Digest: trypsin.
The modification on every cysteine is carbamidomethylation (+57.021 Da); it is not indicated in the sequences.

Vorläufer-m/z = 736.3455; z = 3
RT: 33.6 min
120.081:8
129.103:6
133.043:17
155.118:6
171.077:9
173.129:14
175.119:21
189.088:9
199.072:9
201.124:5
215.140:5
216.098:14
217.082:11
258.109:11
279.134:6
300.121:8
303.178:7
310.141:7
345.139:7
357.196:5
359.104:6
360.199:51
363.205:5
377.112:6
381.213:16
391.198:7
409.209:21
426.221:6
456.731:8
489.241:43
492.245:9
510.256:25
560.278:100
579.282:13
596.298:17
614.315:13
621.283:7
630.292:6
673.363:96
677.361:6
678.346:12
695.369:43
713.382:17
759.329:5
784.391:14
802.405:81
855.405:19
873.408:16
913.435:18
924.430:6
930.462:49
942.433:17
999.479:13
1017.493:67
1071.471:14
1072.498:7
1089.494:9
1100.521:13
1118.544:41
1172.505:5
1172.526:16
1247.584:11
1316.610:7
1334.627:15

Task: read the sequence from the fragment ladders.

For the precursor at m/z 736.3455 in charge state 3+, the neutral mass is 2206.015 Da.

Here is the y series, read from the C-terminus and starting from water plus a proton (19.018):
y1 175.119: +156.101 = R
y2 303.178: +128.059 = Q
y3 360.199: +57.021 = G
y4 489.241: +129.042 = E
y5 560.278: +71.037 = A
y6 673.363: +113.085 = L/I
y7 802.405: +129.042 = E
y8 930.462: +128.057 = Q
y9 1017.493: +87.031 = S
y10 1118.544: +101.051 = T
y11 1247.584: +129.040 = E
y12 1334.627: +87.043 = S
How far from the last y ion to MH+? 872.39 = a gap, not read here

b series, read from the N-terminus, starting from a proton (1.007):
b(n) 614.315: +613.308 = a gap, not read here
b(n) 713.382: +99.067 = V
b(n) 873.408: +160.026 = C(+57.02)
b(n) 1089.494: +216.086 = a gap consistent with D + T, or E + S

Putting the steps together: (613.308 Da)VCSETSQELAEGQR. This is not a full sequence. Mass does not tell L from I, so L stands for either.

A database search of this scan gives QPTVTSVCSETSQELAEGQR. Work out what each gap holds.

613.308 = QPTVTS (calculated 613.307)
Calculated mass 2206.017 Da; observed 2206.015 Da.

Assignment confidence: 99%
Assignments: 133.043 C(cam) immonium | 171.077 int(TS-H2O) | 173.129 int(TV-CO) | 175.119 y1 | 189.088 int(TS) | 199.072 int(SE-H2O) | 201.124 int(TV) | 216.098 int(SQ) | 217.082 int(SE) | 258.109 int(QE) | 303.178 y2 | 310.141 b3-NH3 | 345.139 int(SQE) | 359.104 int(CSE-H2O) | 360.199 y3 | 377.112 int(CSE) | 409.209 b4-NH3 | 456.731 y8-H2O++ | 489.241 y4 | 510.256 b5-NH3 | 560.278 y5 | 596.298 b6-H2O | 614.315 b6 | 673.363 y6 | 695.369 b7-H2O | 713.382 b7 | 784.391 y7-H2O | 802.405 y7 | 855.405 b8-H2O | 873.408 b8 | 913.435 y8-NH3 | 930.462 y8 | 942.433 b9-H2O | 999.479 y9-H2O | 1017.493 y9 | 1071.471 b10-H2O | 1089.494 b10 | 1118.544 y10 | 1172.526 b11-H2O | 1247.584 y11 | 1316.610 y12-H2O | 1334.627 y12